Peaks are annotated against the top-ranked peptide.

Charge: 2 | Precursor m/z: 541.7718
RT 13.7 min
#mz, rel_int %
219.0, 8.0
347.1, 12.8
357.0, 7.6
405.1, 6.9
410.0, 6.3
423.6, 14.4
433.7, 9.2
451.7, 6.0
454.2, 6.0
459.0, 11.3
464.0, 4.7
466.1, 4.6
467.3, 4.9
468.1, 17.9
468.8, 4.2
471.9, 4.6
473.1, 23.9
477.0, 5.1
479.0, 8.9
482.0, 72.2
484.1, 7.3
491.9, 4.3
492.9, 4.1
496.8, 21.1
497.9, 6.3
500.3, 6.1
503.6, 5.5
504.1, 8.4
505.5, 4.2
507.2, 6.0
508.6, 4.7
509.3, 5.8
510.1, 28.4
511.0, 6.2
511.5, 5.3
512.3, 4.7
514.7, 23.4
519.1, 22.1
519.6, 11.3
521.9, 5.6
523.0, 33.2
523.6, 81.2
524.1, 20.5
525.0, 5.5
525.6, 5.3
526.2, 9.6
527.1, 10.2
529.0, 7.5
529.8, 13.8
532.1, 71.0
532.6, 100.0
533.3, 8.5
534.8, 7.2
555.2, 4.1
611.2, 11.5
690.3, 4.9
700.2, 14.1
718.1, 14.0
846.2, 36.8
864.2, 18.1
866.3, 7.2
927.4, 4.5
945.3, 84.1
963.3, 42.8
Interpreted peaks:
m/z 219.0: y2
m/z 347.1: y3
m/z 405.1: y7++
m/z 433.7: y8++
m/z 454.2: b5-H2O
m/z 482.0: b9++
m/z 510.1: y4
m/z 511.0: y4 M+1
m/z 532.6: p-H2O++
m/z 555.2: b6-H2O
m/z 611.2: y5
m/z 718.1: b7-H2O
m/z 846.2: b8-H2O
m/z 864.2: b8
m/z 866.3: y8
m/z 945.3: b9-H2O
m/z 963.3: b9
First choice: ESGPTTYKVT
Match confidence: very high, 99%
Next best: none
Monoisotopic mass: 1081.5292 Da
Precursor error: -0.1 ppm
Matched intensity: 45%
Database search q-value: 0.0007
Neutral mass: 1081.529 Da
Termini: one end was not made by the enzyme

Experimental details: The sample was sourced from Homo sapiens. Cleaved with trypsin. The peptides were measured on LTQ Orbitrap Velos. Low-resolution MS/MS; allow 0.5 m/z on fragment masses.